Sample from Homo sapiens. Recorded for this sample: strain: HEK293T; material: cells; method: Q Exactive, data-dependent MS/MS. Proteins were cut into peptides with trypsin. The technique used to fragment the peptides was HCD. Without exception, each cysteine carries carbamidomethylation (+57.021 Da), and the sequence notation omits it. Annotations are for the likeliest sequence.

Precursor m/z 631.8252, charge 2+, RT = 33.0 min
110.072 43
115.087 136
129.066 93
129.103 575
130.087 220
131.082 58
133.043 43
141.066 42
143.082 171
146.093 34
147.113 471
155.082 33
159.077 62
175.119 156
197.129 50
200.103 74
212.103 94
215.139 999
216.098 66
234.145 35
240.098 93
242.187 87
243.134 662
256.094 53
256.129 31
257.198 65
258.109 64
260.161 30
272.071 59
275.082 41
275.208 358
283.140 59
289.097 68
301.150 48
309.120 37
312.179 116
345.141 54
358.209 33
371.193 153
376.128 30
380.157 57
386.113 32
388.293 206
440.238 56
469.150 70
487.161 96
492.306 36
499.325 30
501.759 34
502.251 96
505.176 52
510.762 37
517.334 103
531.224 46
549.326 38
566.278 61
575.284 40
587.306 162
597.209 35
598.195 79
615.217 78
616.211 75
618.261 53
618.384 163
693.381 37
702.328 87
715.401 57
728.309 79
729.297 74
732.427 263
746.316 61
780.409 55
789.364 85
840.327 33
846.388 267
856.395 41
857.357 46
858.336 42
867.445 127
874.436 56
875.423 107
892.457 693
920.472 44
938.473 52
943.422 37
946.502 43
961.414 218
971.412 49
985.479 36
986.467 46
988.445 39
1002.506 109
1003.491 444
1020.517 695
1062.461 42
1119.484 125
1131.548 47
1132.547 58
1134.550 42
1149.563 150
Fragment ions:
ion	m/z
y1-H2O+	129.103
y1-NH3+	130.087
immonium C(cam)	133.043
y1+	147.113
a2+	215.139
NT internal	216.098
EQ-H2O internal	240.098
LK internal	242.187
b2+	243.134
y2-H2O+	257.198
EQ internal	258.109
CN internal	275.082
y2+	275.208
QC internal	289.097
NTE internal	345.141
b3+	371.193
CNT internal	376.128
y3+	388.293
y4-H2O+	499.325
y8-H2O++	501.759
y8-NH3++	502.251
CNTE internal	505.176
y8++	510.762
y4+	517.334
b4+	531.224
y9-H2O++	566.278
y9++	575.284
y5+	618.384
y6-NH3+	715.401
b6-H2O+	728.309
y6+	732.427
b6+	746.316
b7-NH3+	858.336
y7-NH3+	875.423
y7+	892.457
b8-NH3+	971.412
b8+	988.445
y8-H2O+	1002.506
y8-NH3+	1003.491
y8+	1020.517
y9-H2O+	1131.548
y9-H2O+ 13C	1132.547
y9+	1149.563
Interpretation: LEQCNTELKK (99%)
PTMs: only the fixed ones | Calculated monoisotopic mass: 1261.6336 Da | Matched intensity: 66% | Bond coverage: 9 of 9 | Protein match: Structural maintenance of chromosomes protein 3 (SMC3, Q9UQE7) | Protein's organism: Homo sapiens | Observed mass: 1261.636 Da | Residues the ladder does not order: none
Looks chimeric with: AAGTDGSDFQHR/2 at m/z 631.28, with b2+ 143.082, y1+ 175.119, b3+ 200.103, b4+ 301.150, y2+ 312.179, y3+ 440.238, y4+ 587.306, y6+ 789.364, y7+ 846.388, y8+ 961.414, y9+ 1062.461, y10+ 1119.484